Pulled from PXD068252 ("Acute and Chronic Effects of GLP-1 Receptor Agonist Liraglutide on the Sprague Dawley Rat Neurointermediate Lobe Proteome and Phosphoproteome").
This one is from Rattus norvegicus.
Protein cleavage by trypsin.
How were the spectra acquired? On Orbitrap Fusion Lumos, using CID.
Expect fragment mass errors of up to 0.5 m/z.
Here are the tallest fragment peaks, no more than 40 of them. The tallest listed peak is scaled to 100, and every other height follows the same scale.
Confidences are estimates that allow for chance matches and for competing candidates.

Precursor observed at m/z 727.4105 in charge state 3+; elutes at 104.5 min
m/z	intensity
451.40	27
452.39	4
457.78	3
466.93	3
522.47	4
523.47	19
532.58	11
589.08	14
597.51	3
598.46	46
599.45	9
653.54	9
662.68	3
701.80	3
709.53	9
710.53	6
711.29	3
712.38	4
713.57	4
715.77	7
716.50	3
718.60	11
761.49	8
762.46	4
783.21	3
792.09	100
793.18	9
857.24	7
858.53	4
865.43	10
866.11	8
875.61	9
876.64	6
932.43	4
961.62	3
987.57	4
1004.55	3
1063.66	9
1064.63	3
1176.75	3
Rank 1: (tmtpro)-QVETSTILENYFK(tmtpro) (high)
Elemental formula: C87[13C]14H160N18[15N]4O30
Calculated mass: 2179.2022 Da
Bonds covered: 6 of 12
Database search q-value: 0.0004
Protein: Neurobeachin-like 1 (Nbeal1, A0A8I6AQT8)
Organism: Rattus norvegicus
Neutral mass: 2179.210 Da
Residues the ladder does not order: Q1-I7
Assigned peaks: y1 = 451.40, y1 isotope = 452.39, b6-H2O^2 = 466.93, b7-H2O^2 = 523.47, b7^2 = 532.58, b8^2 = 589.08, y2 = 598.46, y2 isotope = 599.45, b9^2 = 653.54, y3 = 761.49, b11^2 = 792.09, y4-NH3 = 858.53, b12^2 = 865.43, y4 = 875.61, y4 isotope = 876.64, y5-NH3 = 987.57, y5 = 1004.55, b7 = 1063.66, b7 isotope = 1064.63, b8 = 1176.75